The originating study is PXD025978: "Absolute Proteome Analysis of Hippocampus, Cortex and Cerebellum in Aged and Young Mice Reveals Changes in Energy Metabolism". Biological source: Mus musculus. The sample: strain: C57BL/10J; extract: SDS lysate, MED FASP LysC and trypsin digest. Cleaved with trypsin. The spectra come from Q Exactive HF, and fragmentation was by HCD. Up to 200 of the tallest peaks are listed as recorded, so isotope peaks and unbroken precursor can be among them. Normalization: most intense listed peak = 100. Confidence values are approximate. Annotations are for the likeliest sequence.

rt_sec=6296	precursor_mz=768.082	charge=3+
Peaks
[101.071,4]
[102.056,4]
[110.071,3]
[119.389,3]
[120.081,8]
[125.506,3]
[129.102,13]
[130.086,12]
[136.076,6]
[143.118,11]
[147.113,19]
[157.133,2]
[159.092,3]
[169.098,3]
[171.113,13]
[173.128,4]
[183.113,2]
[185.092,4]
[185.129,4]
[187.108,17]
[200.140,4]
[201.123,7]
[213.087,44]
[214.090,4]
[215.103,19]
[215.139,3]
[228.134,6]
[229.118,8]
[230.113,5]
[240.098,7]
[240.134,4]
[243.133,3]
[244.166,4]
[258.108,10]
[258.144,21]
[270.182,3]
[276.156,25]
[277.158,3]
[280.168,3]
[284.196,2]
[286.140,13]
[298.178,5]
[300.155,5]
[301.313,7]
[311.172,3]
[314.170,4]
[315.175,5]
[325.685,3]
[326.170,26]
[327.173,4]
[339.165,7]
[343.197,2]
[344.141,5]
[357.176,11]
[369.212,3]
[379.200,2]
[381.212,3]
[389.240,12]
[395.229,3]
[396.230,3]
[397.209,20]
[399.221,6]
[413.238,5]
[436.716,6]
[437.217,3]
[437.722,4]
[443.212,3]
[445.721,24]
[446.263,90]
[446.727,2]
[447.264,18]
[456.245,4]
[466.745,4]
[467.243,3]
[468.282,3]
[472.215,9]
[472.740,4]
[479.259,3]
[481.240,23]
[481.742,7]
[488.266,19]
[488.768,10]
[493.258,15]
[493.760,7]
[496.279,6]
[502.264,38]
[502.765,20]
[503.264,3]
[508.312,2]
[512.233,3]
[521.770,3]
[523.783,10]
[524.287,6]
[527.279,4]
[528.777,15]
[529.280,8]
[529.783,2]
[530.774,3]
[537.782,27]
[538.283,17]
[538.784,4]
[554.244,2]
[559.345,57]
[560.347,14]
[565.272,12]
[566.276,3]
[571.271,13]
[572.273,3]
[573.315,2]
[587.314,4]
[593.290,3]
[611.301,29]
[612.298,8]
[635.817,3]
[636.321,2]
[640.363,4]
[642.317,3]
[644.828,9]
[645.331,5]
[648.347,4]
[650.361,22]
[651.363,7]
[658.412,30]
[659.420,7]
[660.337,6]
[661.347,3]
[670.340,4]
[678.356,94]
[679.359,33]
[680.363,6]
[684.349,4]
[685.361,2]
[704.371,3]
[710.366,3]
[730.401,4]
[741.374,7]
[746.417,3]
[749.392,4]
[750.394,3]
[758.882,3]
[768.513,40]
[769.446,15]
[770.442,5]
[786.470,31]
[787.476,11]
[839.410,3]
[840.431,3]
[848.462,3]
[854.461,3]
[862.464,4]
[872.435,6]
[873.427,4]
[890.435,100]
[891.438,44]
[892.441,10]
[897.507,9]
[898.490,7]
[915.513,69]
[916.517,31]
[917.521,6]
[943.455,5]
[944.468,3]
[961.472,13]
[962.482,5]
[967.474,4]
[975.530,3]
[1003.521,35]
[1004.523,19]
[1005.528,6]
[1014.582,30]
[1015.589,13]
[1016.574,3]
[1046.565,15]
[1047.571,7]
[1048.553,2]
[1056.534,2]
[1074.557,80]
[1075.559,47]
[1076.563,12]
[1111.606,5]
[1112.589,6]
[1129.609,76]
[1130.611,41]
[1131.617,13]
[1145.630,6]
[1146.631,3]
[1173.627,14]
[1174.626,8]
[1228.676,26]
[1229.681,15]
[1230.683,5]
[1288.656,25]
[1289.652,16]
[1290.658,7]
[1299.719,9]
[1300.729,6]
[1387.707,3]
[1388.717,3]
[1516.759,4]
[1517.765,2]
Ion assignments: 147.113 = y1, 276.156 = y2, 389.240 = y3, 446.263 = y4, 559.345 = y5, 658.412 = y6, 786.470 = y7, 915.513 = y8, 1014.582 = y9, 1129.609 = y10, 1228.676 = y11, 1299.719 = y12, 650.361 = y12^2, 315.175 = b3, 565.272 = b5, 678.356 = b6, 890.435 = b8, 445.721 = b8^2, 1003.521 = b9, 502.264 = b9^2, 1074.557 = b10, 537.782 = b10^2, 1173.627 = b11, 587.314 = b11^2, 1288.656 = b12, 644.828 = b12^2, 1516.759 = b14, 758.882 = b14^2, 129.102 = y1-H2O, 130.086 = y1-NH3, 258.144 = y2-H2O, 897.507 = y8-H2O, 898.490 = y8-NH3, 1111.606 = y10-H2O, 1112.589 = y10-NH3, 379.200 = b7-H2O^2, 436.716 = b8-H2O^2, 493.258 = b9-H2O^2, 528.777 = b10-H2O^2, 975.530 = a9, 1046.565 = a10, 1145.630 = a11, 143.118 = internal-AV-CO, 157.133 = internal-LA-CO, 171.113 = internal-AV, 173.128 = internal-SI-CO, 183.113 = internal-SI-H2O, 185.092 = internal-PD-CO, 185.129 = internal-LA, 187.108 = internal-VD-CO, 200.140 = internal-QV-CO, 201.123 = internal-SI, 213.087 = internal-PD, 215.103 = internal-VD, 215.139 = internal-LE-CO, 228.134 = internal-QV, 229.118 = internal-DL, 230.113 = internal-EQ-CO, 240.098 = internal-EQ-H2O, 243.133 = internal-LE, 258.108 = internal-EQ, 270.182 = internal-VIG, 280.168 = internal-SIP-H2O, 284.196 = internal-LAV, 286.140 = internal-AVD, 298.178 = internal-SIP, 300.155 = internal-DLA, 314.170 = internal-VDV, 326.170 = internal-IPD, 339.165 = internal-VEQ-H2O, 357.176 = internal-VEQ, 397.209 = internal-PDLA, 399.221 = internal-DLAV, 413.238 = internal-IGLE, 443.212 = internal-VDVE, 456.245 = internal-VEQV, 496.279 = internal-PDLAV, 611.301 = internal-PDLAVD, 101.071 = Q immonium, 102.056 = E immonium, 136.076 = Y immonium, 214.090 = internal-PD+i, 277.158 = y2+i, 327.173 = internal-IPD+i, 437.217 = b8-H2O^2+i, 447.264 = y4+i, 493.760 = b9-H2O^2+i, 502.765 = b9^2+i, 503.264 = b9^2+2i, 529.280 = b10-H2O^2+i, 529.783 = b10-H2O^2+2i, 538.283 = b10^2+i, 538.784 = b10^2+2i, 560.347 = y5+i, 566.276 = b5+i, 645.331 = b12^2+i, 659.420 = y6+i, 679.359 = b6+i, 680.363 = b6+2i, 787.476 = y7+i, 891.438 = b8+i, 892.441 = b8+2i, 916.517 = y8+i, 917.521 = y8+2i, 1004.523 = b9+i, 1005.528 = b9+2i, 1015.589 = y9+i, 1047.571 = a10+i, 1075.559 = b10+i, 1076.563 = b10+2i, 1130.611 = y10+i, 1131.617 = y10+2i, 1146.631 = a11+i, 1174.626 = b11+i, 1229.681 = y11+i, 1230.683 = y11+2i, 1289.652 = b12+i, 1290.658 = b12+2i, 1300.729 = y12+i, 1517.765 = b14+i
Proposed peptides:
1) ASRYSIPDLAVDVEQVIGLEK, probability 99%
Elemental formula: C102H168N26O34; Theoretical neutral mass: 2301.2216 Da; Matched intensity: 82%; Protein match: Rap guanine nucleotide exchange factor 2 (Rapgef2, Q8CHG7); Residues: 497-517; Observed mass: 2301.224 Da